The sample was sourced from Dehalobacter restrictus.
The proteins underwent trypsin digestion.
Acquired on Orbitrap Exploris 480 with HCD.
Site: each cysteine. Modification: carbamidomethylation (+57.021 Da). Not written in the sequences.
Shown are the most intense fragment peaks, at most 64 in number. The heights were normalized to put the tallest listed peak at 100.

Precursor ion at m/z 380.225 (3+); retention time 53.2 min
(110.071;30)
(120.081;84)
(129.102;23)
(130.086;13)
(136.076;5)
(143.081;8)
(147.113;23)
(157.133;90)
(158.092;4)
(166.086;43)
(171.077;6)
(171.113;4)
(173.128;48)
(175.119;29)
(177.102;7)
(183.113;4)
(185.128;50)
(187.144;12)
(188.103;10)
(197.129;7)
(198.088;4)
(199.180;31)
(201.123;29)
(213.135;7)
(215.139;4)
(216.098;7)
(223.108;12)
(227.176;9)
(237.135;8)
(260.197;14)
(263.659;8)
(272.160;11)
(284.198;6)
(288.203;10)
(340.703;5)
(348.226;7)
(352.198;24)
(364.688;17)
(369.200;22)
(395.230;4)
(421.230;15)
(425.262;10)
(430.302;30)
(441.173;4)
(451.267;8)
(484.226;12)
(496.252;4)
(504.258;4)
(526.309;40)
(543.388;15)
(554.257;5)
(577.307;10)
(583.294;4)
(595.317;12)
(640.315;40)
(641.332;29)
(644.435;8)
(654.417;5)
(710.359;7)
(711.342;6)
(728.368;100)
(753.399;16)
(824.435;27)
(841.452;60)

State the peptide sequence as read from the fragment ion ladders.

Precursor: m/z 380.225; charge: 3+; neutral mass: 1137.653 Da.

y series, reading in from the C-terminus, initial value water plus a proton (19.018):
y1 175.119: +156.101 = R
y2 288.203: +113.084 = L/I
y3 425.262: +137.059 = H
y4 526.309: +101.047 = T
y5 641.332: +115.023 = D
y6 728.368: +87.036 = S
y7 841.452: +113.084 = L/I
Whole peptide (MH+) minus the last y ion: 297.21 = unidentified residues

Sequence with mass gaps: (297.21 Da)LSDTHLR. L is written for L/I.

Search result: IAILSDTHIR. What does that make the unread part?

IAI weighs 297.205, for the gap of 297.21.
Whole peptide: calculated 1137.651 Da, measured 1137.653.

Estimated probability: 99%
Annotation: 110.071: Imm-H, 157.133: a2, 158.092: y1-NH3, 175.119: y1, 185.128: b2, 199.180: internal IL-CO, 213.135: y3²⁺, 227.176: internal IL, 263.659: y4²⁺, 288.203: y2, 352.198: internal THI, 364.688: y6²⁺, 421.230: y7²⁺, 425.262: y3, 441.173: internal SDTH, 526.309: y4, 641.332: y5, 710.359: y6-H2O, 711.342: y6-NH3, 728.368: y6, 841.452: y7
Looks chimeric with: ISIALGVDGHR (3+), giving 201.123: b2, 369.200: y3, 484.226: y4, 583.294: y5, 640.315: y6, 654.417: b7, 753.399: y7, 824.435: y8